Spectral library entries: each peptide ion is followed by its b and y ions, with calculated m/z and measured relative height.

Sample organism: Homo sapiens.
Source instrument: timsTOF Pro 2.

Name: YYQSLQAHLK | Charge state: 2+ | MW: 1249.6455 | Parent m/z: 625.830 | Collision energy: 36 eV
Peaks
add_peak(991.463, 255) (b8);
add_peak(924.526, 958) (y8);
add_peak(796.468, 591) (y7);
add_peak(709.436, 662) (y6);
add_peak(596.352, 632) (y5);
add_peak(468.293, 785) (y4);
add_peak(455.193, 999) (b3);
add_peak(397.256, 846) (y3)

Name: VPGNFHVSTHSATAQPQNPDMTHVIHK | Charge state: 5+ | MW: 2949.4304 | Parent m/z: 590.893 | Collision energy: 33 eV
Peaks
add_peak(1191.594, 312) (y10);
add_peak(1077.551, 318) (y9);
add_peak(980.498, 413) (y8);
add_peak(880.429, 56) (b17^2);
add_peak(865.471, 458) (y7);
add_peak(767.873, 324) (b15^2);
add_peak(734.431, 469) (y6);
add_peak(708.856, 625) (y12^2);
add_peak(703.844, 899) (b14^2);
add_peak(668.326, 486) (b13^2);
add_peak(660.330, 999) (y11^2);
add_peak(652.320, 318) (b6);
add_peak(633.383, 759) (y5);
add_peak(617.802, 725) (b12^2);
add_peak(596.301, 631) (y10^2);
add_peak(582.283, 396) (b11^2);
add_peak(539.279, 625) (y9^2);
add_peak(496.324, 301) (y4);
add_peak(397.256, 608) (y3);
add_peak(284.172, 977) (y2)

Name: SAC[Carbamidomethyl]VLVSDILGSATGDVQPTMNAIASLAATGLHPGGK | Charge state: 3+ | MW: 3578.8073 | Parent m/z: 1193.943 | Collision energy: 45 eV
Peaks
add_peak(1525.285, 959) (y32^2);
add_peak(1475.751, 871) (y31^2);
add_peak(1374.721, 288) (y29^2);
add_peak(1374.693, 368) (b14);
add_peak(1318.179, 512) (y28^2);
add_peak(1273.646, 320) (b13);
add_peak(1261.637, 583) (y27^2);
add_peak(1202.609, 616) (b12);
add_peak(1189.610, 775) (y25^2);
add_peak(1154.092, 999) (y24^2);
add_peak(1115.577, 384) (b11);
add_peak(1108.611, 408) (y12);
add_peak(1103.568, 751) (y23^2);
add_peak(1075.057, 304) (y22^2);
add_peak(1058.555, 503) (b10);
add_peak(1021.579, 160) (y11);
add_peak(968.009, 655) (y20^2);
add_peak(945.471, 471) (b9);
add_peak(908.495, 464) (y10);
add_peak(903.980, 943) (y19^2);
add_peak(837.458, 240) (y9);
add_peak(832.387, 416) (b8);
add_peak(766.421, 879) (y8);
add_peak(739.410, 807) (y16^2);
add_peak(717.360, 695) (b7);
add_peak(665.373, 616) (y7);
add_peak(630.328, 991) (b6);
add_peak(531.260, 464) (b5);
add_peak(495.267, 352) (y5);
add_peak(418.175, 360) (b4)

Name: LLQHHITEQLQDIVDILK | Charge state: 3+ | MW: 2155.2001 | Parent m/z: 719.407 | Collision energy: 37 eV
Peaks
add_peak(1414.779, 79) (y12);
add_peak(1213.669, 482) (b10);
add_peak(1100.585, 79) (b9);
add_peak(1056.630, 386) (y9);
add_peak(972.526, 500) (b8);
add_peak(943.546, 438) (y8);
add_peak(815.487, 438) (y7);
add_peak(742.436, 981) (b6);
add_peak(728.881, 824) (b12^2);
add_peak(700.460, 859) (y6);
add_peak(671.367, 876) (b11^2);
add_peak(629.352, 517) (b5);
add_peak(607.338, 806) (b10^2);
add_peak(587.376, 456) (y5);
add_peak(550.796, 999) (b9^2)

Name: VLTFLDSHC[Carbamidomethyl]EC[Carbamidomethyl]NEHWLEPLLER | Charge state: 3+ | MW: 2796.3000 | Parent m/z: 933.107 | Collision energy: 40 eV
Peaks
add_peak(1312.101, 615) (b21^2);
add_peak(1293.081, 838) (y20^2);
add_peak(1247.580, 630) (b20^2);
add_peak(1242.557, 807) (y19^2);
add_peak(1202.551, 630) (b10);
add_peak(1192.647, 369) (y9);
add_peak(1169.023, 776) (y18^2);
add_peak(1112.481, 676) (y17^2);
add_peak(1085.970, 622) (b17^2);
add_peak(1055.588, 369) (y8);
add_peak(1054.968, 407) (y16^2);
add_peak(1011.451, 500) (y15^2);
add_peak(964.906, 453) (b15^2);
add_peak(942.922, 822) (y14^2);
add_peak(871.867, 999) (b14^2);
add_peak(869.509, 530) (y7);
add_peak(798.385, 707) (y12^2);
add_peak(756.425, 407) (y6);
add_peak(689.387, 599) (b6);
add_peak(627.382, 307) (y5);
add_peak(574.360, 338) (b5);
add_peak(530.330, 369) (y4);
add_peak(528.298, 738) (y8^2);
add_peak(461.276, 453) (b4);
add_peak(314.195, 745) (y5^2)

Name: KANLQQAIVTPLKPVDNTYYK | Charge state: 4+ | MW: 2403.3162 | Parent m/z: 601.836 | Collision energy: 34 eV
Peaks
add_peak(1337.710, 561) (y11);
add_peak(1240.657, 773) (y10);
add_peak(1127.573, 500) (y9);
add_peak(1067.621, 253) (b10);
add_peak(999.478, 766) (y8);
add_peak(989.536, 732) (y17^2);
add_peak(966.573, 459) (b9);
add_peak(966.549, 452) (b18^2);
add_peak(902.425, 267) (y7);
add_peak(867.505, 814) (b8);
add_peak(825.959, 678) (y14^2);
add_peak(801.490, 588) (b15^2);
add_peak(769.417, 855) (y13^2);
add_peak(754.421, 431) (b7);
add_peak(719.882, 561) (y12^2);
add_peak(703.430, 260) (b13^2);
add_peak(688.330, 465) (y5);
add_peak(683.383, 322) (b6);
add_peak(669.359, 513) (y11^2);
add_peak(620.832, 807) (y10^2);
add_peak(564.290, 725) (y9^2);
add_peak(555.325, 684) (b5);
add_peak(500.243, 609) (y8^2);
add_peak(473.239, 581) (y3);
add_peak(427.266, 431) (b4);
add_peak(342.195, 150) (b6^2);
add_peak(310.176, 999) (y2);
add_peak(237.123, 438) (y3^2)

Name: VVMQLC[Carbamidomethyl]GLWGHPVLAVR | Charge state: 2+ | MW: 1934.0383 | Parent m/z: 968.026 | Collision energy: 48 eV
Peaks
add_peak(1477.810, 505) (y13);
add_peak(1281.623, 439) (b11);
add_peak(1204.695, 362) (y11);
add_peak(1144.564, 384) (b10);
add_peak(1087.543, 472) (b9);
add_peak(1034.589, 834) (y9);
add_peak(901.463, 472) (b8);
add_peak(848.510, 999) (y8);
add_peak(791.489, 944) (y7);
add_peak(654.430, 768) (y6);
add_peak(458.309, 790) (y4)

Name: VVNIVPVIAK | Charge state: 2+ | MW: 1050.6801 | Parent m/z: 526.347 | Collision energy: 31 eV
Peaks
add_peak(952.619, 248) (y9);
add_peak(853.551, 512) (y8);
add_peak(739.508, 369) (y7);
add_peak(721.461, 136) (b7);
add_peak(626.424, 489) (y6);
add_peak(622.392, 132) (b6);
add_peak(527.355, 999) (y5);
add_peak(430.302, 138) (y4);
add_peak(426.271, 106) (b4);
add_peak(331.234, 211) (y3);
add_peak(313.187, 376) (b3);
add_peak(218.150, 221) (y2);
add_peak(199.144, 136) (b2)

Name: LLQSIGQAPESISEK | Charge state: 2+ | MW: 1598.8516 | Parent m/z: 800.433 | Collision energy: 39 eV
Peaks
add_peak(1373.691, 947) (y13);
add_peak(1245.632, 556) (y12);
add_peak(1158.600, 617) (y11);
add_peak(1045.516, 678) (y10);
add_peak(988.495, 539) (y9);
add_peak(860.436, 999) (y8);
add_peak(811.467, 617) (b8);
add_peak(789.399, 799) (y7);
add_peak(740.430, 582) (b7);
add_peak(692.346, 96) (y6);
add_peak(612.372, 608) (b6);
add_peak(563.304, 209) (y5);
add_peak(555.350, 947) (b5);
add_peak(476.271, 295) (y4);
add_peak(442.266, 842) (b4);
add_peak(363.187, 504) (y3);
add_peak(355.234, 825) (b3)

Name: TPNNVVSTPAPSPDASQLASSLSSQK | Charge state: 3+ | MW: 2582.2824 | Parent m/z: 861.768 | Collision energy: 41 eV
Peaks
add_peak(1505.744, 709) (y15);
add_peak(1418.712, 435) (y14);
add_peak(1321.659, 370) (y13);
add_peak(1193.098, 556) (y24^2);
add_peak(1165.585, 862) (b12);
add_peak(1135.595, 282) (y11);
add_peak(1048.563, 105) (y10);
add_peak(1029.521, 758) (y21^2);
add_peak(981.500, 637) (b10);
add_peak(936.471, 878) (y19^2);
add_peak(920.505, 660) (y9);
add_peak(910.463, 483) (b9);
add_peak(885.947, 717) (y18^2);
add_peak(837.421, 701) (y17^2);
add_peak(813.410, 532) (b8);
add_peak(807.421, 580) (y8);
add_peak(801.902, 798) (y16^2);
add_peak(753.376, 749) (y15^2);
add_peak(736.384, 620) (y7);
add_peak(712.362, 354) (b7);
add_peak(709.860, 781) (y14^2);
add_peak(649.352, 483) (y6);
add_peak(625.330, 516) (b6);
add_peak(568.301, 693) (y11^2);
add_peak(562.320, 483) (y5);
add_peak(526.262, 758) (b5);
add_peak(524.785, 902) (y10^2);
add_peak(449.235, 741) (y4);
add_peak(427.194, 532) (b4);
add_peak(362.203, 999) (y3);
add_peak(313.151, 749) (b3)

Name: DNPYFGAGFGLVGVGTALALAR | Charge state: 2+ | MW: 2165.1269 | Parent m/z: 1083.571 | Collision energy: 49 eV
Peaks
add_peak(1472.858, 294) (y16);
add_peak(1295.605, 705) (b13);
add_peak(1197.731, 294) (y13);
add_peak(1140.710, 633) (y12);
add_peak(1139.516, 89) (b11);
add_peak(1027.626, 437) (y11);
add_peak(1026.432, 437) (b10);
add_peak(969.410, 419) (b9);
add_peak(928.557, 589) (y10);
add_peak(871.536, 268) (y9);
add_peak(822.342, 919) (b8);
add_peak(772.468, 999) (y8);
add_peak(765.320, 553) (b7);
add_peak(715.446, 455) (y7);
add_peak(694.283, 776) (b6);
add_peak(637.262, 535) (b5);
add_peak(614.398, 518) (y6);
add_peak(543.361, 589) (y5);
add_peak(490.193, 410) (b4);
add_peak(430.277, 651) (y4)

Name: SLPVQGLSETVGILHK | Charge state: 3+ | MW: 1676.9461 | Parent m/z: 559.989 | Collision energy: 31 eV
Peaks
add_peak(1153.658, 201) (y11);
add_peak(983.552, 318) (y9);
add_peak(896.520, 260) (y8);
add_peak(767.477, 426) (y7);
add_peak(739.422, 490) (y14^2);
add_peak(641.362, 348) (y12^2);
add_peak(582.325, 348) (b6);
add_peak(567.361, 999) (y5);
add_peak(525.303, 309) (b5);
add_peak(510.340, 338) (y4);
add_peak(397.256, 568) (y3);
add_peak(284.172, 269) (y2)

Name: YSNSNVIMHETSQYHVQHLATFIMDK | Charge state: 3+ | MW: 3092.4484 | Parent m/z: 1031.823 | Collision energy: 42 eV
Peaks
add_peak(1302.688, 571) (y11);
add_peak(1294.603, 752) (b22^2);
add_peak(1170.545, 666) (b20^2);
add_peak(1158.549, 999) (y19^2);
add_peak(1075.560, 619) (y9);
add_peak(1046.472, 704) (b9);
add_peak(938.502, 580) (y8);
add_peak(909.413, 495) (b8);
add_peak(778.373, 419) (b7);
add_peak(665.289, 714) (b6);
add_peak(653.333, 580) (y5);
add_peak(602.313, 86) (y10^2);
add_peak(566.221, 447) (b5);
add_peak(452.178, 95) (b4);
add_peak(393.180, 647) (y3);
add_peak(365.146, 761) (b3)